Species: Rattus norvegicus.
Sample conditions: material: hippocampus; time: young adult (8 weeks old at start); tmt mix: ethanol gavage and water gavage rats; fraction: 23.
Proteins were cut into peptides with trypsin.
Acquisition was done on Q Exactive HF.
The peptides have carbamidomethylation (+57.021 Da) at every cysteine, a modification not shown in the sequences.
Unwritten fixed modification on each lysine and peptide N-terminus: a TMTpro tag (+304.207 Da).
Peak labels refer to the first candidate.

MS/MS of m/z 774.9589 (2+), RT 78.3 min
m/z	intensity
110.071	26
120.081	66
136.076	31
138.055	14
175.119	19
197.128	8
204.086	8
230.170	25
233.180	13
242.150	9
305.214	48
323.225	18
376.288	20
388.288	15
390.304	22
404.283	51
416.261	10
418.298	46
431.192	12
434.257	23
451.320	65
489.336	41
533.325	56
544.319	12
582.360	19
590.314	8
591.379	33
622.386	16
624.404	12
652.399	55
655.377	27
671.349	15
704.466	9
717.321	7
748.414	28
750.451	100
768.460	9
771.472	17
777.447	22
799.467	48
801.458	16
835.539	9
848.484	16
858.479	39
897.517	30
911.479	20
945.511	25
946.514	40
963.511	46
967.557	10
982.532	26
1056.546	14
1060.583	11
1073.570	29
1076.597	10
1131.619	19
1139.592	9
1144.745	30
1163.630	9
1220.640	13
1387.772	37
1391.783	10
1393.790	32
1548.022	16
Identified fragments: y1 +K at 451.32; y2 +M at 582.36; y4 +PA at 750.45; y5 +F at 897.52; y6 +Y at 1060.58; y7 +A at 1131.62; b1 +I at 418.30; b2 +A at 489.34; b3 +Y at 652.40; b4 +F at 799.47; b6 +PA at 967.56; a1 at 390.30; a3 at 624.40; a4 at 771.47; imm F at 120.08; imm Y at 136.08; intact tag at 305.21
Ranking:
- IAYFPAMK (99%)
Modifications: only the fixed ones
Elemental formula: C62[13C]14H119N11[15N]4O16S
Theoretical neutral mass: 1547.9031 Da
Precursor mass error: +0.1 ppm
Share of listed intensity explained: 40%
Backbone bonds with an ion: 6 of 7
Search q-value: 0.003
Protein's organism: Rattus norvegicus
Neutral mass: 1547.903 Da
Termini: one end was not made by the enzyme
Order taken from the database: P5-A6